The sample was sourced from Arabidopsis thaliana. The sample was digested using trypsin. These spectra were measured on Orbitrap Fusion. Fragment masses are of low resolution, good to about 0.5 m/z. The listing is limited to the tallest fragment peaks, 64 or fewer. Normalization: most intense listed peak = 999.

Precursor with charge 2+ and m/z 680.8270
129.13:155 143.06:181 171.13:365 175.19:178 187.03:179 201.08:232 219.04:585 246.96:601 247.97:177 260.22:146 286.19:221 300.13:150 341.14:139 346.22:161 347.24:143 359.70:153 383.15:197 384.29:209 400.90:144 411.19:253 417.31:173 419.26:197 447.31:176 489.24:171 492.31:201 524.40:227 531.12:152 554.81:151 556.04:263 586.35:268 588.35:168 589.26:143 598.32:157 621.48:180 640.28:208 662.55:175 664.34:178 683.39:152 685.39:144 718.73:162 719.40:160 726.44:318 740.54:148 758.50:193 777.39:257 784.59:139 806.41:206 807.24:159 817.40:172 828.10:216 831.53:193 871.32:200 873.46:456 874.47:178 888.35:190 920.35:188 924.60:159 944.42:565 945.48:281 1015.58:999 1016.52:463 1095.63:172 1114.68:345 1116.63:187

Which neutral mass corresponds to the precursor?
Mass (neutral) 1359.639 Da, computed as (m/z − 1.00728) × 2.

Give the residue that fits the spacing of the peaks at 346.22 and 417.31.
The observed gap, 71.09, agrees with the residue mass of alanine (A), 71.04.

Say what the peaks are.
y3 +YTK (411.19); y4 +L (524.40); y6 +SD (726.44); y7 +F (873.46); y8 +A (944.42); y9 +A (1015.58); y10 +V (1114.68); b2 +DM (246.96); b3 +V (346.22); b4 +A (417.31); y1-H2O (129.13); b10-H2O (1095.63); a2 (219.04); y7 iso1 (874.47); y8 iso1 (945.48); y9 iso1 (1016.52)

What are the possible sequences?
{"DMVAAFSDLYTK": "near certain, 99%"}

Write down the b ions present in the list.
b2, b3 and b4.

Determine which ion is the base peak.
The peak at m/z 1015.58 is assigned to y9, which represents the last 9 residues (AAFSDLYTK), charge 1+.